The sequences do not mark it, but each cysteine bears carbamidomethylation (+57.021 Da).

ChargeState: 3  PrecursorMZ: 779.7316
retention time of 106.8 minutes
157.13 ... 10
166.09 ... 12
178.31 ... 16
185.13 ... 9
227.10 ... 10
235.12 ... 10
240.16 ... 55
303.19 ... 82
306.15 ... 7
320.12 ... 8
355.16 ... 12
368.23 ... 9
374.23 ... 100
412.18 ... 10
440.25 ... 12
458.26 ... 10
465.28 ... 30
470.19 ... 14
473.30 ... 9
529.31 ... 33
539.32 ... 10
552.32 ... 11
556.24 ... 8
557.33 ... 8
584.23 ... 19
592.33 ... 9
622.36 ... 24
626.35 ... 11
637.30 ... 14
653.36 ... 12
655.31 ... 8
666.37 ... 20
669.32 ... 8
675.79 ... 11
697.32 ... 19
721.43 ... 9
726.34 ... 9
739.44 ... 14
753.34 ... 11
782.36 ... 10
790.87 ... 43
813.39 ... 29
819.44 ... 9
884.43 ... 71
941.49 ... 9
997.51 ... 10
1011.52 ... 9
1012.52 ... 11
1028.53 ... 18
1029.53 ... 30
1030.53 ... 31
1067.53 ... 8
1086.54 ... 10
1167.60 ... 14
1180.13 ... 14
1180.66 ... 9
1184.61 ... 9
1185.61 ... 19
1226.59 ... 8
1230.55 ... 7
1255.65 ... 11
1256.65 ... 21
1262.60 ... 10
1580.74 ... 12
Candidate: ALTTAVSIPEQDNIACTSPHVL
Confidence: near certain, 99%
Calculated monoisotopic mass: 2336.1682 Da
Cleavages seen: 12 of 21
Source protein: Immunoglobulin superfamily containing leucine-rich repeat protein (ISLR, O14498)
Taxon: Homo sapiens
Neutral mass: 2336.173 Da
What each peak is:
| m/z | ion |
|---|---|
| 884.43 | y_8 |
| 790.87 | y_14^2 |
| 465.28 | y_4 |
| 813.39 | y_7 |
| 584.23 | int PEQDN |
| 697.32 | int PEQDNI |
| 739.44 | b_8-18 |
| 470.19 | int PEQD |
| 355.16 | int PEQ |
| 1580.74 | y_14 |
| 440.25 | b_5-18 |
| 653.36 | y_6 |
| 626.35 | b_7-18 |
| 552.32 | y_5 |
| 458.26 | b_5 |
| 997.51 | y_9 |
| 157.13 | a_2 |
| 539.32 | b_6-18 |
| 782.36 | y_14-17^2 |
| 185.13 | b_2 |
| 368.23 | y_3 |
| 1226.59 | y_11 |
| 557.33 | b_6 |

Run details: Organism of origin: Homo sapiens. Sample details: method: Orbitrap Fusion Lumos, chymotrypsin digest, EThcD. The digest was prepared with chymotrypsin. Acquired with HCD fragmentation.